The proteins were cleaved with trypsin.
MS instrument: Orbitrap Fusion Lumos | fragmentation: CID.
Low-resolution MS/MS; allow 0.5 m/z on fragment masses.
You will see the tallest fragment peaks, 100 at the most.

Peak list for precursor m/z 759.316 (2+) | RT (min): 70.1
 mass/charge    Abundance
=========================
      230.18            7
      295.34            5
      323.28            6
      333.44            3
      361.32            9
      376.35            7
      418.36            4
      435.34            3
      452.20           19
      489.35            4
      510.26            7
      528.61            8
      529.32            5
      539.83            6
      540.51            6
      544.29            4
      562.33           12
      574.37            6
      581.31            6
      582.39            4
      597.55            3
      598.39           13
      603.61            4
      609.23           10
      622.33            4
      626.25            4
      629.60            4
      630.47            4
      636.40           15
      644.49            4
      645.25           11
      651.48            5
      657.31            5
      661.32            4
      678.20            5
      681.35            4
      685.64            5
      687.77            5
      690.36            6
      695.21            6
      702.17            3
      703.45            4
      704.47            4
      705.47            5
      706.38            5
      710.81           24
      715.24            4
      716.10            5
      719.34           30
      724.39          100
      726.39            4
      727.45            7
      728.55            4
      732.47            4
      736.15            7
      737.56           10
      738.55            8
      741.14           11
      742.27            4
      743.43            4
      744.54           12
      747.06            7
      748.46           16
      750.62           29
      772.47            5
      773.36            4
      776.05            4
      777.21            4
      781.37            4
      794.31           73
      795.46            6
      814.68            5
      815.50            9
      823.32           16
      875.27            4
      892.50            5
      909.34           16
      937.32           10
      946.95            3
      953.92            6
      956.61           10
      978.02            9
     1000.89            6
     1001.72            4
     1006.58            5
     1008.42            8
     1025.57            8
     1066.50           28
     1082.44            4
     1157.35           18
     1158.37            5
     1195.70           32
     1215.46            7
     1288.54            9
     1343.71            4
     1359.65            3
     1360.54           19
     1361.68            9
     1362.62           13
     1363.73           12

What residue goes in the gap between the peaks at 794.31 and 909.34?
The match is aspartate (D): gap 115.03, residue mass 115.03.

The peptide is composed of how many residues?
Peptide length = 10 residues.

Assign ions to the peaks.
| m/z | ion |
|---|---|
| 361.32 | b1 |
| 452.20 | y3 |
| 510.26 | b2 |
| 609.23 | b3 |
| 678.20 | y5-NH3 |
| 695.21 | y5 |
| 724.39 | b4 |
| 750.62 | precursor-H2O++ |
| 794.31 | y6 |
| 795.46 | y6 iso1 |
| 823.32 | b5 |
| 909.34 | y7 |
| 937.32 | b6 |
| 1008.42 | y8 |
| 1066.50 | b7 |
| 1157.35 | y9 |
| 1158.37 | y9 iso1 |
| 1215.46 | b8 |

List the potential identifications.
[TMT6plex]-MC[Methylthio]VDVNEC[Methylthio]QR
Chance of being right: 99%

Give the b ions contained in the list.
b1, b2, b3, b4, b5, b6, b7 and b8.

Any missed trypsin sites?
No missed cleavages.